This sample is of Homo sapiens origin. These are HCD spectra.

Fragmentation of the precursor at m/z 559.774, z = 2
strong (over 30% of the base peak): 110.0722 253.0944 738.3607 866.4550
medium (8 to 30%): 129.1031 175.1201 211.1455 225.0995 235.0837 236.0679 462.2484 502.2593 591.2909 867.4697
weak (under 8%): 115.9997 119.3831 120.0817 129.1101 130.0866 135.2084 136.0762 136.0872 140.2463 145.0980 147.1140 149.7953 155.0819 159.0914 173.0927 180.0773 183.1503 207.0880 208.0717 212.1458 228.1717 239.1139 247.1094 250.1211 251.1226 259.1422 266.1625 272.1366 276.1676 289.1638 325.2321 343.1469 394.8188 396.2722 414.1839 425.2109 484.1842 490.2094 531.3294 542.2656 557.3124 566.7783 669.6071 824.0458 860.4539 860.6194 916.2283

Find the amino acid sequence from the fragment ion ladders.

Since the precursor at m/z 559.774 has charge 2+, its neutral mass is 1117.533 Da.

From the C-terminus, the y series, with water plus one proton (19.018) as its origin:
y1 175.1201: +156.1023 = R
y2 276.1676: +101.0475 = T
y3 462.2484: +186.0808 = W
y4 591.2909: +129.0425 = E
y5 738.3607: +147.0698 = F
y6 866.4550: +128.0943 = K
How far from the last y ion to MH+? 252.09 = a gap consistent with D + H

These steps get as far as <gap 252.09>KFEWTR, leaving the gaps open.

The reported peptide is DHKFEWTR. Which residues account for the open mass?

DH accounts for the 252.09 gap (calc. 252.086).
Whole peptide: calculated 1117.530 Da, measured 1117.533.

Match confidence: secure, 99%
Assigned peaks:
- y1, 175.1201
- y2, 276.1676
- y3, 462.2484
- y4, 591.2909
- y5, 738.3607
- y6, 866.4550
- y7^2, 502.2593
- b2, 253.0944
- y2-17, 259.1422
- b2-18, 235.0837
- a2, 225.0995
- internal HK, 266.1625
- imm. H, 110.0722
- imm. F, 120.0817
- imm. W, 159.0914